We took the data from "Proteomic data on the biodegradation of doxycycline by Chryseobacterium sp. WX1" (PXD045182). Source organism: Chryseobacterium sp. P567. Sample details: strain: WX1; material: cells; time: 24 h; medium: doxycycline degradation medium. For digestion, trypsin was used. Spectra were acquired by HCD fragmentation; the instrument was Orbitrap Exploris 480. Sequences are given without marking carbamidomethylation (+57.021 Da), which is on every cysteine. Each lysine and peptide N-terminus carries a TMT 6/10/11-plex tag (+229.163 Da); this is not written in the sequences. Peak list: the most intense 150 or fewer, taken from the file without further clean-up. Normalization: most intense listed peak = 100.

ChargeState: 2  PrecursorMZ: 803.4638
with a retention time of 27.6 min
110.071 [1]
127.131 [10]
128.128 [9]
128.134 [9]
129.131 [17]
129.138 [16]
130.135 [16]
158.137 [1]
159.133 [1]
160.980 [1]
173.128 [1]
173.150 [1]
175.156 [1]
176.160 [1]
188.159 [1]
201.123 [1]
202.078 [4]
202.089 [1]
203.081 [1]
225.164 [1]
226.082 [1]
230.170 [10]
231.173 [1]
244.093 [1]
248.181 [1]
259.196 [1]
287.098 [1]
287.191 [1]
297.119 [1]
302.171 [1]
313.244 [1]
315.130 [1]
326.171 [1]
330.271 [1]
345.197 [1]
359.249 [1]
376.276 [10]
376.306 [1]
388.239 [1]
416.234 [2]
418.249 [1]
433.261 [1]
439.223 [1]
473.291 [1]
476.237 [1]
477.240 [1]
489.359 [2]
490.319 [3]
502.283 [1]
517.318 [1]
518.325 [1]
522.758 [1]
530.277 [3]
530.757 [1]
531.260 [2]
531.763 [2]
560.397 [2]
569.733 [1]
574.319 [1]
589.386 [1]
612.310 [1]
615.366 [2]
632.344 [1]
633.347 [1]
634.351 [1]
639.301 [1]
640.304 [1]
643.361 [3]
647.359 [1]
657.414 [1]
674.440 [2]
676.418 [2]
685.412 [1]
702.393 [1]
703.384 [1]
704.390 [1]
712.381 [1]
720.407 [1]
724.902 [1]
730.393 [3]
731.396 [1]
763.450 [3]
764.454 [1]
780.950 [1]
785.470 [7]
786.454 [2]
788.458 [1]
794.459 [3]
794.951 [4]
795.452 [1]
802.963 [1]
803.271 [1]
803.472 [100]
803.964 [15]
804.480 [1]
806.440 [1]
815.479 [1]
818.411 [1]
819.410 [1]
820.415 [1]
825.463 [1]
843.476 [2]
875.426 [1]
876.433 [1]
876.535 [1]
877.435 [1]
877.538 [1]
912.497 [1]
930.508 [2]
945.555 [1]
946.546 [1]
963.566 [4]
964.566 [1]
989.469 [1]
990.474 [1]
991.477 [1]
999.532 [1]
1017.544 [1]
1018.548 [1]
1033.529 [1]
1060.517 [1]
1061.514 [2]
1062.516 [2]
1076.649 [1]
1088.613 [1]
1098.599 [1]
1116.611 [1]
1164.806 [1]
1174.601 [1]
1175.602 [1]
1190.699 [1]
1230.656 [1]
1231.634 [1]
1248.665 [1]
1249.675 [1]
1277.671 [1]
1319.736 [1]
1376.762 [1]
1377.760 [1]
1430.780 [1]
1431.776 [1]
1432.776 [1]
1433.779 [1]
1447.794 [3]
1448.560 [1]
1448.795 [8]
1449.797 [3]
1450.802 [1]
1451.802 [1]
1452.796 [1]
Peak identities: y1+ (376.276), y2+ (490.319), y3+ (589.386), y4+ (676.418), y5+ (763.450), y6+ (876.535), y7+ (963.566), y8+ (1076.649), y9+ (1190.699), y10+ (1319.736), b1+ (287.191), b2+ (416.234), b3+ (530.277), b4+ (643.361), b5+ (730.393), b6+ (843.476), b7+ (930.508), b8+ (1017.544), b9+ (1116.611), b10+ (1230.656), y1-NH3+ (359.249), y2-NH3+ (473.291), y7-H2O+ (945.555), y7-NH3+ (946.546), b5-H2O+ (712.381), b6-H2O+ (825.463), b7-H2O+ (912.497), b8-H2O+ (999.532), b9-H2O+ (1098.599), a1+ (259.196), a2+ (388.239), a3+ (502.283), a4+ (615.366), a6+ (815.479), a9+ (1088.613), p-H2O++ (794.459), p-NH3++ (794.951), internal-IS-CO (173.128), internal-IS (201.123), internal-EN-H2O (226.082), internal-EN (244.093), whole tag (230.170), reporter (127.131), reporter (128.128), reporter (128.134), reporter (129.131), reporter (129.138), reporter (130.135), whole tag isotope (231.173), b5+ isotope (731.396), y5+ isotope (764.454), p-NH3++ isotope (795.452), y6+ isotope (877.538), y7+ isotope (964.566), b8+ isotope (1018.548)
Shortlist:
1. GENISLSSVNK, probability 99%
Share of listed intensity explained: 44%
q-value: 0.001